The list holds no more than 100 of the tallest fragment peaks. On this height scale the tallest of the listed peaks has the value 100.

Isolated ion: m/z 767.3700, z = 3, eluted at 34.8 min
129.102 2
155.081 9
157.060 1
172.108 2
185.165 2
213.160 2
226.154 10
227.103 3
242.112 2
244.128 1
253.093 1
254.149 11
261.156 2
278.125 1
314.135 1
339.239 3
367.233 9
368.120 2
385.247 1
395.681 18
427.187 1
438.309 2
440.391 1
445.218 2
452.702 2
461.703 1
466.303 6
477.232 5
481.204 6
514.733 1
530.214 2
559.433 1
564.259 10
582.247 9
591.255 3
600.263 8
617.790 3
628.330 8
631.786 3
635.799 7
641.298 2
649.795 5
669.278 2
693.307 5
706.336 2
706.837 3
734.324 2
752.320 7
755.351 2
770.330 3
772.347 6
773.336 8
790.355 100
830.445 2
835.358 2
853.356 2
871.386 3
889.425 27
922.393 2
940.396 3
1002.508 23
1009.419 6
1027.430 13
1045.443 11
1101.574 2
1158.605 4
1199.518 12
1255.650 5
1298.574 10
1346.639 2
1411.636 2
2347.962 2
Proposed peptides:
1. N(+0.98)DHLTSTTSSPGVIVPESSENK - 99%
PTMs: deamidation on N1 | Precursor mass error: +2.9 ppm | Intensity explained: 85% | Protein match: Geminin (GMNN, O75496) | Location: 55-76 | Residues the ladder does not order: N1-H3, S19-E20, N21-K22
Annotated peaks: [(129.10, "y1-H2O"), (155.08, "internal PG"), (185.17, "internal VI-CO"), (213.16, "internal VI"), (227.10, "internal PE"), (242.11, "internal SPG"), (244.13, "y2-NH3"), (253.09, "internal DH"), (254.15, "internal PGV"), (261.16, "y2"), (314.14, "internal PES"), (367.23, "internal PGVI"), (368.12, "b3"), (395.68, "y7(2+)"), (427.19, "b8-H2O(2+)"), (445.22, "y8(2+)"), (466.30, "internal PGVIV"), (477.23, "y4"), (481.20, "b4"), (564.26, "y5"), (582.25, "b5"), (591.26, "b12-H2O(2+)"), (600.26, "b12(2+)"), (628.33, "y12(2+)"), (649.80, "b13(2+)"), (669.28, "b6"), (693.31, "y6"), (706.34, "b14(2+)"), (706.84, "y14-NH3(2+)"), (752.32, "b7-H2O"), (770.33, "b7"), (772.35, "y7-H2O"), (773.34, "y7-NH3"), (790.36, "y7"), (853.36, "b8-H2O"), (871.39, "b8"), (889.43, "y8"), (940.40, "b9-H2O"), (1002.51, "y9"), (1027.43, "b10-H2O"), (1045.44, "b10"), (1101.57, "y10"), (1158.61, "y11"), (1199.52, "b12"), (1255.65, "y12"), (1298.57, "b13")]

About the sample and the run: The sample comes from Homo sapiens. enzyme=trypsin. Precursor fragmentation: HCD.